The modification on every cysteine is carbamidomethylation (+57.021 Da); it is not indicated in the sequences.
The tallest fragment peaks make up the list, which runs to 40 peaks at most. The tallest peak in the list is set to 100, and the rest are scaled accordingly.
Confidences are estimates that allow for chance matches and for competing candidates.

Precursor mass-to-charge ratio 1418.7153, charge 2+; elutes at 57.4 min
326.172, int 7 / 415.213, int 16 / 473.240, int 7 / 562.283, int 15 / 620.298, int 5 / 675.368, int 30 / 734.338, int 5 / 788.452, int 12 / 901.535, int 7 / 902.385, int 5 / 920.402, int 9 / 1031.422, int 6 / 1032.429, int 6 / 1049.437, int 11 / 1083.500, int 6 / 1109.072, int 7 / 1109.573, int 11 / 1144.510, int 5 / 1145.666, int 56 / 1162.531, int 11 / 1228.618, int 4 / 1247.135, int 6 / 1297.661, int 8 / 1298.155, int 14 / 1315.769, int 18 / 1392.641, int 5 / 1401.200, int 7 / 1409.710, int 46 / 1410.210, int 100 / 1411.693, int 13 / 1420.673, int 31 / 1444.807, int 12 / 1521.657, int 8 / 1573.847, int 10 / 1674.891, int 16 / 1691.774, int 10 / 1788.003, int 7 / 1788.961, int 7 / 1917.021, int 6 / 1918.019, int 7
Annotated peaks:
y3 +HMK	415.213
y4 +F	562.283
y5 +L	675.368
y6 +I	788.452
y7 +L	901.535
y9 +PF	1145.666
y11 +GL	1315.769
y12 +E	1444.807
y13 +E	1573.847
y14 +T	1674.891
y15 +L	1788.003
y16 +E	1917.021
y19^2+ +NGE	1109.072
y21^2+ +FE	1247.135
y22^2+ +T	1297.661
b5	620.298
b6 +N	734.338
b8 +GE	920.402
b9 +E	1049.437
b10 +L	1162.531
b12 +TE	1392.641
b13 +E	1521.657
b15 +GL	1691.774
b3-H2O	326.172
b4-H2O	473.240
b8-H2O	902.385
b9-H2O	1031.422
b9-NH3	1032.429
b10-H2O	1144.510
parent-H2O^2+	1409.710
parent-NH3^2+	1410.210
y19^2+ isotope	1109.573
y22^2+ isotope	1298.155
y16 isotope	1918.019
Possible sequences:
1) EITFENGEELTEEGLPFLILFHMK: 99%
Formula: C131H198N28O40S; Calculated mass: 2835.4041 Da; Bond coverage: 16 of 23; Source protein: Endoplasmic reticulum resident protein 44 (ERP44, Q9BS26); Protein positions: 247-270; Organism: Homo sapiens; Measured neutral mass: 2835.416 Da

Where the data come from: Taxonomy: Homo sapiens. Proteolysis: trypsin. Ion dissociation was performed by HCD.